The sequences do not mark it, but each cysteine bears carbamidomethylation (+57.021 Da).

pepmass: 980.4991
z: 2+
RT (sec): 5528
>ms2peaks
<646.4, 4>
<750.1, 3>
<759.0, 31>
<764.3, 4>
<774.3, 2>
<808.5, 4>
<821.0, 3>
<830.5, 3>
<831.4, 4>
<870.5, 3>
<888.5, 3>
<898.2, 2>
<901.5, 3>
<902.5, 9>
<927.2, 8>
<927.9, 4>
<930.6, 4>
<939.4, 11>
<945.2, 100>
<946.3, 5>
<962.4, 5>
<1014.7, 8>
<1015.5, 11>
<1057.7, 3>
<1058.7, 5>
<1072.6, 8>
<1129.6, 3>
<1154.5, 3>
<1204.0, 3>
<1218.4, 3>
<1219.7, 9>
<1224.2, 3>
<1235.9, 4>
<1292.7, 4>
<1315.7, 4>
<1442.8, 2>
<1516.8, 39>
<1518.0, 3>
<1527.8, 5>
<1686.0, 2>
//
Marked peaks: 646.4 y7, 759.0 y15²⁺, 774.3 y8, 808.5 y16²⁺, 870.5 b9-H2O, 888.5 b9, 902.5 y9, 1015.5 y10, 1058.7 b11, 1072.6 y11, 1219.7 y12, 1315.7 y13-NH3, 1442.8 b15, 1516.8 y15, 1518.0 y15 M+1
ID: EGSAVPSLFGIQQGASGQAR, probability 0.90
Molecular formula: C83H134N26O29 | Calculated monoisotopic mass: 1958.9810 Da | Precursor mass error: +1.3 ppm | Backbone bonds with an ion: 9 of 19 | From protein: Ketol-acid reductoisomerase (NADP(+)) (ilvC, A6QIQ2) | Observed mass: 1958.984 Da | Order not shown by the fragments: E1-A4, P6-L8, G14-A15, S16-R20

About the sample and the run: The origin of the sample is Staphylococcus aureus subsp. aureus str. Newman. Sample conditions: strain: Newman; material: cells; medium: chemically defined medium without methionine; treatment: methionine addition after methionine deprivation; dose: 10 mM methionine; time: 240 min after methionine addition; method: Orbitrap Elite, label-free. Digestion of the proteins employed trypsin. Fragmentation was carried out by CID. Fragment tolerance: 0.5 m/z.